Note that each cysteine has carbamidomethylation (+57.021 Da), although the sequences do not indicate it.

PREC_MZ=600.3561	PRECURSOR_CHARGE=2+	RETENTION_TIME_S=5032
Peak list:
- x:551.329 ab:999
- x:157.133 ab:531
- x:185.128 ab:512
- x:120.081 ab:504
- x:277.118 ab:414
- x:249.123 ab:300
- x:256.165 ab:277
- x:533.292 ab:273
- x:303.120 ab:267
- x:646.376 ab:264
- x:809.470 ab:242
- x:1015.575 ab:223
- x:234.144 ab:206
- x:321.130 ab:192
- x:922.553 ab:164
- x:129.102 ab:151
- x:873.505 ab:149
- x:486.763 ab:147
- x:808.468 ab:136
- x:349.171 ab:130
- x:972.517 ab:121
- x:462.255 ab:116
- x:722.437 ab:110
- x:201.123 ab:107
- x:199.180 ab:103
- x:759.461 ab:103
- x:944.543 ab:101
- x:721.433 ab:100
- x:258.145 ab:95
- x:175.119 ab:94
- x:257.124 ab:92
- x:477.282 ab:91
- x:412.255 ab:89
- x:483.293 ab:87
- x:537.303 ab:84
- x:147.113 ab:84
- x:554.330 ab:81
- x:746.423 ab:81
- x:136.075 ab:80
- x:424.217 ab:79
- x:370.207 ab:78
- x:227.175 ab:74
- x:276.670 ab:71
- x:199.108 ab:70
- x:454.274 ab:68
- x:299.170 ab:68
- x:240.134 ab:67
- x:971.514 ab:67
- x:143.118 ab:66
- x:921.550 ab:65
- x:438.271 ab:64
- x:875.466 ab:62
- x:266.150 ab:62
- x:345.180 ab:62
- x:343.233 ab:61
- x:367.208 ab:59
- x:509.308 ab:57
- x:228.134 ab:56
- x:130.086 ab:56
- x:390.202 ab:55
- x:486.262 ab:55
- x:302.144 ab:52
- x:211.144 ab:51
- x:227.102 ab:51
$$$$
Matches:
1) ALAANLIAIDSK	90%
PTMs: none | Chemical formula: C53H94N14O17 | Theoretical neutral mass: 1198.6921 Da | Error: +4.6 ppm | Explained intensity: 40% | Bonds covered: 10 of 11 | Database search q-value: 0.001 | Organism: Bos taurus
Ions assigned:
mz,ion
129.102,y1-H2O
130.086,y1-NH3
147.113,y1
157.133,a2
185.128,b2
234.144,y2
256.165,b3
257.124,int. AAN
299.170,int. ANL
349.171,y3
370.207,int. LAAN
412.255,int. ANLI
424.217,b5-NH3
462.255,y4
533.292,y5
537.303,b6-NH3
554.330,b6
646.376,y6
759.461,y7
873.505,y8
944.543,y9
1015.575,y10

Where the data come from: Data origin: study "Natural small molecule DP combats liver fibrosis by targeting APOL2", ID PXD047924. Taxonomy: Homo sapiens. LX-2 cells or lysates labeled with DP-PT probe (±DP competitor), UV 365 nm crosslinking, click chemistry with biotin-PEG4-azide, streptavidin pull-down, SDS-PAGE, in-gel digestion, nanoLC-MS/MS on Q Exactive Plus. Proteins were digested with trypsin. Peptides were fragmented with HCD.